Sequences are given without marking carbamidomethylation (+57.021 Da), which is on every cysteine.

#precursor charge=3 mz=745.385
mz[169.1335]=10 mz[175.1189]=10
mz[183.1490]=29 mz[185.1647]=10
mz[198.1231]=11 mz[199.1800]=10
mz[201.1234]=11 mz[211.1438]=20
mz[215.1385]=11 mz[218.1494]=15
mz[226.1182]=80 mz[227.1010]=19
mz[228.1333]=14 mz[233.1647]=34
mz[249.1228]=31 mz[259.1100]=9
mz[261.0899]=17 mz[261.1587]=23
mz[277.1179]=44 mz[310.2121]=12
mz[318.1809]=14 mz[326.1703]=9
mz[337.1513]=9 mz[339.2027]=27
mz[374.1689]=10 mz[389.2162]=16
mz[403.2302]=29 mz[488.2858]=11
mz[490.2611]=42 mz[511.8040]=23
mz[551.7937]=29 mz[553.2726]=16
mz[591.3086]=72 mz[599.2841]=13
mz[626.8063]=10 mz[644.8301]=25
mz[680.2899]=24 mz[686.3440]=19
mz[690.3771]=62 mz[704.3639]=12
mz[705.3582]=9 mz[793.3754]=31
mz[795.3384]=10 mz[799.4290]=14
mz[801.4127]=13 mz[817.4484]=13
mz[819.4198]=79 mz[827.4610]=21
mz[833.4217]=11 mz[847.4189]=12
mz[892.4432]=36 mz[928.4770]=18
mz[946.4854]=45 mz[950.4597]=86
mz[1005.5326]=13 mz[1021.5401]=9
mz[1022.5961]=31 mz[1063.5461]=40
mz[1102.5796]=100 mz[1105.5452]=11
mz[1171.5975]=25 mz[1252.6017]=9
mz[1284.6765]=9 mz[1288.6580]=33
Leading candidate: FLGAVDTLEPQLMEVTSGQAK
Match confidence: near certain
Other contenders: -
Calculated monoisotopic mass: 2233.1300 Da
Explained intensity: 61%
Bond coverage: 15 of 20
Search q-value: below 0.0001
Protein: Protein stoned-B (A0A7M7TDC4)
Position in protein: 1010-1030
Observed mass: 2233.133 Da
Order taken from the database: F1-L2, D6-T7, P10-Q11, G18-Q19, A20-K21
Matched peaks:
mz[169.1335]=10[unknown] mz[175.1189]=10[unknown]
mz[183.1490]=29[unknown] mz[185.1647]=10[unknown]
mz[198.1231]=11[internal PQ-CO] mz[199.1800]=10[unknown]
mz[201.1234]=11[y2-NH3] mz[211.1438]=20[unknown]
mz[215.1385]=11[internal TL] mz[218.1494]=15[y2]
mz[226.1182]=80[internal PQ] mz[227.1010]=19[internal EP]
mz[228.1333]=14[internal GAV] mz[233.1647]=34[a2]
mz[249.1228]=31[unknown] mz[259.1100]=9[unknown]
mz[261.0899]=17[internal ME] mz[261.1587]=23[b2]
mz[277.1179]=44[unknown] mz[310.2121]=12[unknown]
mz[318.1809]=14[b3] mz[326.1703]=9[unknown]
mz[337.1513]=9[unknown] mz[339.2027]=27[internal PQL]
mz[374.1689]=10[internal TSGQ] mz[389.2162]=16[b4]
mz[403.2302]=29[y4] mz[488.2858]=11[b5]
mz[490.2611]=42[y5] mz[511.8040]=23[unknown]
mz[551.7937]=29[unknown] mz[553.2726]=16[unknown]
mz[591.3086]=72[y6] mz[599.2841]=13[internal PQLME]
mz[626.8063]=10[unknown] mz[644.8301]=25[y12²⁺]
mz[680.2899]=24[unknown] mz[686.3440]=19[b7-H2O]
mz[690.3771]=62[y7] mz[704.3639]=12[b7]
mz[705.3582]=9[unknown] mz[793.3754]=31[unknown]
mz[795.3384]=10[unknown] mz[799.4290]=14[b8-H2O]
mz[801.4127]=13[y8-H2O] mz[817.4484]=13[b8]
mz[819.4198]=79[y8] mz[827.4610]=21[unknown]
mz[833.4217]=11[unknown] mz[847.4189]=12[unknown]
mz[892.4432]=36[unknown] mz[928.4770]=18[b9-H2O]
mz[946.4854]=45[b9] mz[950.4597]=86[y9]
mz[1005.5326]=13[unknown] mz[1021.5401]=9[unknown]
mz[1022.5961]=31[unknown] mz[1063.5461]=40[y10]
mz[1102.5796]=100[unknown] mz[1105.5452]=11[unknown]
mz[1171.5975]=25[b11] mz[1252.6017]=9[unknown]
mz[1284.6765]=9[b12] mz[1288.6580]=33[y12]

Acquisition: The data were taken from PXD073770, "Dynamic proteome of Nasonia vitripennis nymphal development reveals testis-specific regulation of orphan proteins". The sample is from Nasonia vitripennis. The enzyme used for digestion was trypsin. Instrument = Q Exactive HF.